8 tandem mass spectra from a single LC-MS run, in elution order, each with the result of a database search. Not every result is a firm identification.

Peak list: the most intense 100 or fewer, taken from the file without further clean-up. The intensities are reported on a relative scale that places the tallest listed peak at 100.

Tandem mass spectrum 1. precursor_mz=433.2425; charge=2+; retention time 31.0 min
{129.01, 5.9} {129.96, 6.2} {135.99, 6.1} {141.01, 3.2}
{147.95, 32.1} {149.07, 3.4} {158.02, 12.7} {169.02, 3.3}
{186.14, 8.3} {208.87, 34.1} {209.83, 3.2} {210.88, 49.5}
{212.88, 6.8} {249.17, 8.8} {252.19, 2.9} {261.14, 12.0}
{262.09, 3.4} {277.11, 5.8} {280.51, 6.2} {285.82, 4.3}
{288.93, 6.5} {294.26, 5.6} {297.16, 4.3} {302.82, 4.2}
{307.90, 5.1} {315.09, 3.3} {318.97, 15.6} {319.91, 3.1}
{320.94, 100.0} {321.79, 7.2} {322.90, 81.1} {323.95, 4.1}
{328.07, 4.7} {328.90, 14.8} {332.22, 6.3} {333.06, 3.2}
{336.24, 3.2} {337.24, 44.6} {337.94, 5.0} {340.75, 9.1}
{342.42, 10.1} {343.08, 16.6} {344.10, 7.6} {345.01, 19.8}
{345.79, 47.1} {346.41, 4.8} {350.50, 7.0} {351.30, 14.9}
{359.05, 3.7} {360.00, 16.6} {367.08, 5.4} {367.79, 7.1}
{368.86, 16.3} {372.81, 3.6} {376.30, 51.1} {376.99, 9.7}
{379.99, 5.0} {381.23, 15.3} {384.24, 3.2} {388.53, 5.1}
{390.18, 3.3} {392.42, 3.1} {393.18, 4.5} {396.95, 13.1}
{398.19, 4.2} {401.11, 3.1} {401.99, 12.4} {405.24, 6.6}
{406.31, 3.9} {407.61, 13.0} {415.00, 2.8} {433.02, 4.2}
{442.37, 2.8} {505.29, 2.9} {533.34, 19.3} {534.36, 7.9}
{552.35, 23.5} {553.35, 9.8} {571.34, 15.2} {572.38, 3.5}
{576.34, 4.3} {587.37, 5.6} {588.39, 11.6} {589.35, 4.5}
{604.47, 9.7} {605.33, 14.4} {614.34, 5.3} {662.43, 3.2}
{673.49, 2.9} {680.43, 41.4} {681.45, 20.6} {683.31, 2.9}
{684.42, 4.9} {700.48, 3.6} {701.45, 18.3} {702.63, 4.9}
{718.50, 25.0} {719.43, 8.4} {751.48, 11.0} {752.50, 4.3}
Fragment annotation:
147.95  y1 +E
261.14  y2 +I
552.35  y4 +KY
680.43  y5 +K
340.75  y5^2+
751.48  y6 +A
376.30  y6^2+
186.14  b2 +NA
442.37  b4 +KK
605.33  b5 +Y
718.50  b6 +I
662.43  y5-18
169.02  b2-17
297.16  b3-17
587.37  b5-18
588.39  b5-17
700.48  b6-18
701.45  b6-17
158.02  a2
553.35  y4 isotope
589.35  b5-17 isotope
681.45  y5 isotope
702.63  b6-17 isotope
719.43  b6 isotope
752.50  y6 isotope
ID: NAKKYIE, 90%
Mass error: -0.1 ppm
Share of listed intensity explained: 29%
Taxon: Schizosaccharomyces pombe
Measured neutral mass: 864.470 Da

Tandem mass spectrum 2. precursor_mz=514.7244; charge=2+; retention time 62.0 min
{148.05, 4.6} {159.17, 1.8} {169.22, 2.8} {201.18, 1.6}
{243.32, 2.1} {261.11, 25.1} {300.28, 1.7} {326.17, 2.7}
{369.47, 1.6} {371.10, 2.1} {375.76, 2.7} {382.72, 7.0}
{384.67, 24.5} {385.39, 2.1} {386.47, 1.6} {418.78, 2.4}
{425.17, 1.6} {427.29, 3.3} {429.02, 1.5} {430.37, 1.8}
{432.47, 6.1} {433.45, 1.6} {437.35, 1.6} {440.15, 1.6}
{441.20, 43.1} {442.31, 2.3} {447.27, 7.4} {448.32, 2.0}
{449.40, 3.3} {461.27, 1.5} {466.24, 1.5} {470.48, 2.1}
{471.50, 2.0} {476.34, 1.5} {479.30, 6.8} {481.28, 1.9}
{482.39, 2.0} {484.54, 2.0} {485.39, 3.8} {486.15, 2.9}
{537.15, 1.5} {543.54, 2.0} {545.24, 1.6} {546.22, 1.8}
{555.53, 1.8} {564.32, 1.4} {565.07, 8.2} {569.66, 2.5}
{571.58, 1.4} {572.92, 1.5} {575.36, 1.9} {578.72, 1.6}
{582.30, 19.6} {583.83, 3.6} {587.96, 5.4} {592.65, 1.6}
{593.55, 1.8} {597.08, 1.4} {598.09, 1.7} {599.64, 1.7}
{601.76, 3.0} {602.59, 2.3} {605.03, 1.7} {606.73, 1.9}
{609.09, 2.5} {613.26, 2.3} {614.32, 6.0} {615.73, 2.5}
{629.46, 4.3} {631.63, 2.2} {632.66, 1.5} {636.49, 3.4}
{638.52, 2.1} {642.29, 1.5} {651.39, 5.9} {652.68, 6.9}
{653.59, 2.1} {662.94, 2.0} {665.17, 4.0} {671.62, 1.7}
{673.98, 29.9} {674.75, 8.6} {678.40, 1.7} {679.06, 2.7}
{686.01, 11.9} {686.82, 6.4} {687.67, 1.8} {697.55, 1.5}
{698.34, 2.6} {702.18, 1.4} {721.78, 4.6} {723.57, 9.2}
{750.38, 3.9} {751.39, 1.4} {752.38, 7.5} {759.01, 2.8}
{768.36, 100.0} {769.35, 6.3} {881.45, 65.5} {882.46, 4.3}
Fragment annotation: nothing assigned
ID: none found
Measured neutral mass: 1027.434 Da

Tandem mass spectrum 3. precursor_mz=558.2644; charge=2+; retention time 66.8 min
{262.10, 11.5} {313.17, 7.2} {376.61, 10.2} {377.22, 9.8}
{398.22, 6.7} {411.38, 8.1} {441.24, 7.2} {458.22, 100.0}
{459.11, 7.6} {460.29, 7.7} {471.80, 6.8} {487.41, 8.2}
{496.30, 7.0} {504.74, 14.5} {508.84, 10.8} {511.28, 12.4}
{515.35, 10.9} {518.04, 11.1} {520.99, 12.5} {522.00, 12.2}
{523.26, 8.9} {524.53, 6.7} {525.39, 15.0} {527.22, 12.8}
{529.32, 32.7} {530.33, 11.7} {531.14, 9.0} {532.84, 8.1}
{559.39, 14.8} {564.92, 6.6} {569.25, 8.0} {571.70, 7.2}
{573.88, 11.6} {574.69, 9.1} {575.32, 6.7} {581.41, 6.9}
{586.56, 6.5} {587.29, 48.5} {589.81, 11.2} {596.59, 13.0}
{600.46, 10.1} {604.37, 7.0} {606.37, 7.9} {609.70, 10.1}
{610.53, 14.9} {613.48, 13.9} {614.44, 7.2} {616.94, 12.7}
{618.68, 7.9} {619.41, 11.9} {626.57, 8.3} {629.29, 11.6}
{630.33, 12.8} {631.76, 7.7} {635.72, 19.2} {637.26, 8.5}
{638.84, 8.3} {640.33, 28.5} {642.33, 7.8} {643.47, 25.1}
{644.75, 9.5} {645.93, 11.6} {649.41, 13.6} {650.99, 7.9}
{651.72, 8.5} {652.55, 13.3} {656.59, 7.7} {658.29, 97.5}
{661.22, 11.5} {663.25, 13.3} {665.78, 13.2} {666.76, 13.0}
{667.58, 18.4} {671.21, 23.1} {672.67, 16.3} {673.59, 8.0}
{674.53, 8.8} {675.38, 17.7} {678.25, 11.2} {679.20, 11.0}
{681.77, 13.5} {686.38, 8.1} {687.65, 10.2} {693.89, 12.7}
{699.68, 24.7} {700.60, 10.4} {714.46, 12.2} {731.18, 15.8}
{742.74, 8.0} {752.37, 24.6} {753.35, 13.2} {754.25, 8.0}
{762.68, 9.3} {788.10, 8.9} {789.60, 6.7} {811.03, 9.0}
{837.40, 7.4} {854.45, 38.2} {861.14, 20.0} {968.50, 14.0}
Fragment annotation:
262.10  y2 +NE
458.22  y4 +PV
587.29  y5 +E
529.32  b6
658.29  b7 +E
854.45  b9 +PV
968.50  b10 +N
441.24  y4-17
569.25  y5-18
398.22  b5-18
511.28  b6-18
640.33  b7-18
459.11  y4 isotope
530.33  b6 isotope
ID: VSGGDIEPVNE, 98%
Mass error: +0.0 ppm
Share of listed intensity explained: 31%
Taxon: Schizosaccharomyces pombe
Measured neutral mass: 1114.514 Da

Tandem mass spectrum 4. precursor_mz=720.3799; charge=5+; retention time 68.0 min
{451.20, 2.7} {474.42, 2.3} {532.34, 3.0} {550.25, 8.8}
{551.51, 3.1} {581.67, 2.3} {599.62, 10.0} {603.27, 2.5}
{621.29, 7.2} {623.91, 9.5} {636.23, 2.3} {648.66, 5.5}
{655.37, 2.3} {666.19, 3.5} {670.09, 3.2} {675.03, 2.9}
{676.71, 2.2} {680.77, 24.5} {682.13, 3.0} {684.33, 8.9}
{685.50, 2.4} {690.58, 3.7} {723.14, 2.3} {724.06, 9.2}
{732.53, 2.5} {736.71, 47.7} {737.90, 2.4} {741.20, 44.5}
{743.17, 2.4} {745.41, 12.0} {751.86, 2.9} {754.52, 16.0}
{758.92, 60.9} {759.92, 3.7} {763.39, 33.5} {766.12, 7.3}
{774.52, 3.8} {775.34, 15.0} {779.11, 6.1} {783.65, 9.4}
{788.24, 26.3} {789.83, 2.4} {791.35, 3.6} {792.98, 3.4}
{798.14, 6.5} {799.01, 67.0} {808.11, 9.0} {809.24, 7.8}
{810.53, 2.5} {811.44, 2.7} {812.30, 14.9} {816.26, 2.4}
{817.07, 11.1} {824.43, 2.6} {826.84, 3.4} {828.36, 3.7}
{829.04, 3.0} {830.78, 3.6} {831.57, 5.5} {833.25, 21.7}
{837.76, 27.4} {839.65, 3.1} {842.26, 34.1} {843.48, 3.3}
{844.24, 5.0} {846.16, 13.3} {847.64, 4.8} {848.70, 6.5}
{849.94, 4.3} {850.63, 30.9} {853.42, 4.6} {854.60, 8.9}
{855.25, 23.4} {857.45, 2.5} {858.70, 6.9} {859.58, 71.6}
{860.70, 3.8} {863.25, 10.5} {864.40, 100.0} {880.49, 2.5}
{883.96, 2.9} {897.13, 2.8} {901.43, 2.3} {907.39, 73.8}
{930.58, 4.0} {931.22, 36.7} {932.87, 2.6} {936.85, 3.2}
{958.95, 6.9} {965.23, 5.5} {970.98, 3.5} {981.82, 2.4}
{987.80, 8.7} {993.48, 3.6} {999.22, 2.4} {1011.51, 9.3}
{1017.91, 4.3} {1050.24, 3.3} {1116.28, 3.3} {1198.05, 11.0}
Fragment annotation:
451.20  y4
550.25  y5 +V
621.29  y6 +A
880.49  y9 +ATS
ID: INMAIESPSKKATSPKKATPAAVAPVEATSAVDTSE, 90%
Mass error: +0.7 ppm
Share of listed intensity explained: 2%
Taxon: Schizosaccharomyces pombe
Measured neutral mass: 3596.863 Da

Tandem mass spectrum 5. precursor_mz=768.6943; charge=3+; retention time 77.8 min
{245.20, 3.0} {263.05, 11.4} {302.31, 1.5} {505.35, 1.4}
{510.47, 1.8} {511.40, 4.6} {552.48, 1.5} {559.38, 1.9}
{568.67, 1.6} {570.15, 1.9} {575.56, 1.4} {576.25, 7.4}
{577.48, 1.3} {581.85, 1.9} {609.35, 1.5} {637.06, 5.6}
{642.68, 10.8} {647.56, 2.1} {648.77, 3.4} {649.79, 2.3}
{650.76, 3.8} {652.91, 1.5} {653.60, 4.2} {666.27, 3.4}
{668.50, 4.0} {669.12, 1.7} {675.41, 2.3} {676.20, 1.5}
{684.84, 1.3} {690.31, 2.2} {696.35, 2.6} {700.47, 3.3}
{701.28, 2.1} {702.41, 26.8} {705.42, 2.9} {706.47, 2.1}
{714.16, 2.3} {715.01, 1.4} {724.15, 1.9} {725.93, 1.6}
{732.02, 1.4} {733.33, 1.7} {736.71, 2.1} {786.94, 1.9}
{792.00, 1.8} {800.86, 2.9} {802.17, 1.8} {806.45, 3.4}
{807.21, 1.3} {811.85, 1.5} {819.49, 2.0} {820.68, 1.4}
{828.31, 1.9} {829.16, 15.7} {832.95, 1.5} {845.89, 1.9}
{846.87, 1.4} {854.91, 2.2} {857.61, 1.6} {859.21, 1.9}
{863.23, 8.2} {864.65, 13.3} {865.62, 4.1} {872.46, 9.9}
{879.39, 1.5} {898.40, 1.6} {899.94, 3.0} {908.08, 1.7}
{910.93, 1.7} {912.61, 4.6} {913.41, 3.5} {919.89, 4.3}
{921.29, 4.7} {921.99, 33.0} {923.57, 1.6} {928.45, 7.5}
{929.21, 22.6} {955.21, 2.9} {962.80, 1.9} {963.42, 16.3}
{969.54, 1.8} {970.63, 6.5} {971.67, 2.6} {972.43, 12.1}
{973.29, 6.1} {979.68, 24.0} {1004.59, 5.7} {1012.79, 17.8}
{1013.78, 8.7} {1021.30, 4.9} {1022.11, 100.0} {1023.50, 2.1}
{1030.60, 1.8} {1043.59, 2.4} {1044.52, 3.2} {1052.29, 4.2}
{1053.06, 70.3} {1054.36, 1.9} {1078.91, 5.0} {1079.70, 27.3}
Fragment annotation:
263.05  y2 +DE
705.42  y6
806.45  y7 +T
702.41  y18^3+
668.50  b12^2+
864.65  b15^2+ +YTQ
928.45  b16^2+ +Q
972.43  b17^2+ +S
1012.79  b18-18^2+
963.42  b17-17^2+ or b17-18^2+
ID: AEPSTKMKALYDYTQQSVDE, 90%
Mass error: -0.7 ppm
Share of listed intensity explained: 18%
Taxon: Schizosaccharomyces pombe
Measured neutral mass: 2303.061 Da

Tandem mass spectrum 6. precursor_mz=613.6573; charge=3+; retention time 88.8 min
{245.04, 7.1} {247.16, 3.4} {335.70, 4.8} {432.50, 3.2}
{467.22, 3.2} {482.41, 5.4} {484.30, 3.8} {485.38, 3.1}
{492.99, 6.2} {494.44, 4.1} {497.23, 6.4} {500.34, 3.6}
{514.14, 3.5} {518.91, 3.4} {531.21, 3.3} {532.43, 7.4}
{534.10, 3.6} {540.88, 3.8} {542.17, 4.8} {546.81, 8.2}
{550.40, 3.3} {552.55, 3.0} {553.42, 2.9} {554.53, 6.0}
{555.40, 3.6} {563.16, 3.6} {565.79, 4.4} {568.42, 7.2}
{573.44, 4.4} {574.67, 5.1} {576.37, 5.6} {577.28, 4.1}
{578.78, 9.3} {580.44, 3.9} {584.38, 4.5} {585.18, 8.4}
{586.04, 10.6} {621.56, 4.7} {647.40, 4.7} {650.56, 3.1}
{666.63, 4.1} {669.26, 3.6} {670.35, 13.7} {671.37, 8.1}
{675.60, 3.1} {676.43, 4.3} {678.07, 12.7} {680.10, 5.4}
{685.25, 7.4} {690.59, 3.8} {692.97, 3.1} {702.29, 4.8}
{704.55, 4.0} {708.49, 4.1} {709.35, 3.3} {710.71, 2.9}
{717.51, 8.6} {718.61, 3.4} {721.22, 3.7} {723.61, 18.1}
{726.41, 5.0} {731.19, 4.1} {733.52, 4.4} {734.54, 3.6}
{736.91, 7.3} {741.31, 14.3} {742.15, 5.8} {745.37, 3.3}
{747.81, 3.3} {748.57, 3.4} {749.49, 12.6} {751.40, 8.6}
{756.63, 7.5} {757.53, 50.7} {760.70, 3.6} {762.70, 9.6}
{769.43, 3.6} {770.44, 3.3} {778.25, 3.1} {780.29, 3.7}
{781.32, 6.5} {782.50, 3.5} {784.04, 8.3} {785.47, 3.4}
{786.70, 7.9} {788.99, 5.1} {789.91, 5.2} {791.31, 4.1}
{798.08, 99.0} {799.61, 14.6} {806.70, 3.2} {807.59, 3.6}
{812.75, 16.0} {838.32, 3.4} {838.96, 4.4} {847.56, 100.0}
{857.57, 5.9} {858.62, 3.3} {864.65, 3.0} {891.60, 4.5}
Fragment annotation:
245.04  y2 +PE
670.35  y6
785.47  y7 +D
812.75  y14^2+
741.31  b13^2+
798.08  b14^2+ +L
ID: SQSLKSFLYDPSKLPE, 70% or none of these, 30%
Measured neutral mass: 1837.950 Da

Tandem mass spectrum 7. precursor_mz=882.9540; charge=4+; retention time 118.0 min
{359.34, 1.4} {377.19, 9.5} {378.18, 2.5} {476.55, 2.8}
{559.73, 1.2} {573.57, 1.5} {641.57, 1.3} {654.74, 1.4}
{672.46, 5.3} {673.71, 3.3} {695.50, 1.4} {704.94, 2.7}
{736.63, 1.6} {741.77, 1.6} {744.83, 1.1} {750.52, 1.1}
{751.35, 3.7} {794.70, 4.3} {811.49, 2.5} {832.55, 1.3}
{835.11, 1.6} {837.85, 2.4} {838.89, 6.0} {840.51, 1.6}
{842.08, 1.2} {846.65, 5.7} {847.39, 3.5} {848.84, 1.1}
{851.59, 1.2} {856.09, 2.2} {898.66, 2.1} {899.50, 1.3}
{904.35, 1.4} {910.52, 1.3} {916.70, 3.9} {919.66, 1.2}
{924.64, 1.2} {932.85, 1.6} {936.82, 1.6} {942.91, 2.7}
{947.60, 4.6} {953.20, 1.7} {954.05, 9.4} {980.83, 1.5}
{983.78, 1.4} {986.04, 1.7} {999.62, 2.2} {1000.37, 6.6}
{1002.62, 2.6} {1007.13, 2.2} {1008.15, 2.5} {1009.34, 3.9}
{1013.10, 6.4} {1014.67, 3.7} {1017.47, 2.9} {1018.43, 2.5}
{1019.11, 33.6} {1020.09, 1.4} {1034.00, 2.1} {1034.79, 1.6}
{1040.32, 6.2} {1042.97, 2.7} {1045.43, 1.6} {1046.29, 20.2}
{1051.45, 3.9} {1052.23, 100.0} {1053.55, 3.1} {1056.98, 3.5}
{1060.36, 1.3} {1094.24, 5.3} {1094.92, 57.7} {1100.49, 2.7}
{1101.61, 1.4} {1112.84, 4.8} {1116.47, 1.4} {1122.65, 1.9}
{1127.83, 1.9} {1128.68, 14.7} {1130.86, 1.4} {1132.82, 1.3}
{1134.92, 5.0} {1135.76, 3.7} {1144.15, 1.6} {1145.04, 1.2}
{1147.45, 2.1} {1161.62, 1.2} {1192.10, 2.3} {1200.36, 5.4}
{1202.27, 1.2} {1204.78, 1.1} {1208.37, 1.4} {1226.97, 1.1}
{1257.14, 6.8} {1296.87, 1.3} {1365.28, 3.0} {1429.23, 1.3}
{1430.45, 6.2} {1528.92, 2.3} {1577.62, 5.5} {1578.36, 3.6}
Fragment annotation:
377.19  y3 +KTE
672.46  y6 +PVV
1017.47  y9 +TDE
1200.36  b24^2+
378.18  y3 isotope
ID: VSLHIASADSAPGFDKLSSDLSSLLTDEPVVKTE, 98%
Mass error: -0.4 ppm
Share of listed intensity explained: 5%
Taxon: Schizosaccharomyces pombe
Measured neutral mass: 3527.787 Da

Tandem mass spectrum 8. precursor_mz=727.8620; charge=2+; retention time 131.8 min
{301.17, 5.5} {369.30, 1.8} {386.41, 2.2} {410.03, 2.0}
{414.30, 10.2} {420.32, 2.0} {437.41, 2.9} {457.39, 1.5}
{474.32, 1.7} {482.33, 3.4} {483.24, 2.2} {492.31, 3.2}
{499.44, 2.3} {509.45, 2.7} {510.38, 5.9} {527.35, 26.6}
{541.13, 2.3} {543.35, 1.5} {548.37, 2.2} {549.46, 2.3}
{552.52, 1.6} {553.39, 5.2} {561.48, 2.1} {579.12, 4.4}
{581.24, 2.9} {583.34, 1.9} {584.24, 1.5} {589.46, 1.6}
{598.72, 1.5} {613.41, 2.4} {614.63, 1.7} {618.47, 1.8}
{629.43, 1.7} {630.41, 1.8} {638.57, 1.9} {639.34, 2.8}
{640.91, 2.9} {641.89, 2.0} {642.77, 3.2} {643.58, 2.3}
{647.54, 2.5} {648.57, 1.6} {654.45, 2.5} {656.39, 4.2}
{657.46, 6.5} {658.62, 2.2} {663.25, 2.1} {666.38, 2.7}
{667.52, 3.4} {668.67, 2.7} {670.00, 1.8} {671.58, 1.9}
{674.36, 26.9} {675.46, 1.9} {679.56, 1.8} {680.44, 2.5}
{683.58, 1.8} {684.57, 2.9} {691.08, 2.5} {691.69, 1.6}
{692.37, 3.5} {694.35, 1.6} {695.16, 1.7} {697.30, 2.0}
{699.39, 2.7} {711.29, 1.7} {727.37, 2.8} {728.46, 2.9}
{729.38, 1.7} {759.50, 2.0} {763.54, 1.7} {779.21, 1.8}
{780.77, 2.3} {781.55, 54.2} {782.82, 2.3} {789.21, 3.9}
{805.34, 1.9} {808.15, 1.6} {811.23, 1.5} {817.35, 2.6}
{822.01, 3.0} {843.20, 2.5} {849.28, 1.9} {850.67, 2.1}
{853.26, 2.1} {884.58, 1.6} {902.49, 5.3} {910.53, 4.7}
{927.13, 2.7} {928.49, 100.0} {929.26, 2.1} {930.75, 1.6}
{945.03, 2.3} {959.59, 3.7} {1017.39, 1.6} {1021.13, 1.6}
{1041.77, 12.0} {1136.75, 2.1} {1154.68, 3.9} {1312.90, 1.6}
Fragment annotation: nothing assigned
ID: unknown
Measured neutral mass: 1453.709 Da

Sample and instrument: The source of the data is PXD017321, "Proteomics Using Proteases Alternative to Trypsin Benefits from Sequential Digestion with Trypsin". Taxon: Schizosaccharomyces pombe OY26. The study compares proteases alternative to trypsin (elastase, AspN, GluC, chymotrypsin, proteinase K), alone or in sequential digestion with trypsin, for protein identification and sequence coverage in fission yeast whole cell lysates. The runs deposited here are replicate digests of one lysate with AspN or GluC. Conditions of this sample: strain: oy26; material: whole cell lysate; extract: in-gel digest with GluC. The protein sample was treated with Glu-C for digestion. The instrument was LTQ Orbitrap Elite, and the fragmentation method was CID. Low-resolution MS/MS; allow 0.5 m/z on fragment masses.